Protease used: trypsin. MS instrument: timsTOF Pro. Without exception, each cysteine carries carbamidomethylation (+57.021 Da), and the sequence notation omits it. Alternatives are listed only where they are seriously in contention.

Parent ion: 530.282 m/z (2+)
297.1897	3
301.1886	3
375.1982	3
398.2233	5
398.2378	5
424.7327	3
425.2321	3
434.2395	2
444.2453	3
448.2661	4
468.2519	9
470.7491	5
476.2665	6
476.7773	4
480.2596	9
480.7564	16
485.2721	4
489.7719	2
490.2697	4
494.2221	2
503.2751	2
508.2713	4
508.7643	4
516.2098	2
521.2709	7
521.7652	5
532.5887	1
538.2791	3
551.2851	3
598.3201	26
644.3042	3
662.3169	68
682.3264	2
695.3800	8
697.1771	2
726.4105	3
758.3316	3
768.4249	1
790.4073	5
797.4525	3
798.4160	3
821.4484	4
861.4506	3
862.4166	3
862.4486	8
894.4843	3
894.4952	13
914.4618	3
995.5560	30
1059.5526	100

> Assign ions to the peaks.
1059.5526 [precursor]; 662.3169 [y6]; 598.3201 [y6-CH4SO]; 894.4952 [y9-CH4SO]; 695.3800 [b7]; 521.2709 [precursor-H2O++]; 790.4073 [y7]; 521.7652 [precursor-NH3++]; 470.7491 [y9-H2O++]; 398.2378 [b4]; 797.4525 [y8-CH4SO]; 375.1982 [b8-NH3++]; 726.4105 [y7-CH4SO]; 861.4506 [y8]; 301.1886 [y3-CH4SO]; 644.3042 [y6-H2O]; 297.1897 [internal PAK]; 494.2221 [y4]; 516.2098 [internal PAEAM[+15.9949]]

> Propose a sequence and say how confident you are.
TPAKPAEAM[+15.9949]K
Match probability: 0.99

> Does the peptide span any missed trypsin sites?
None.

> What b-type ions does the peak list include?
b4 and b7.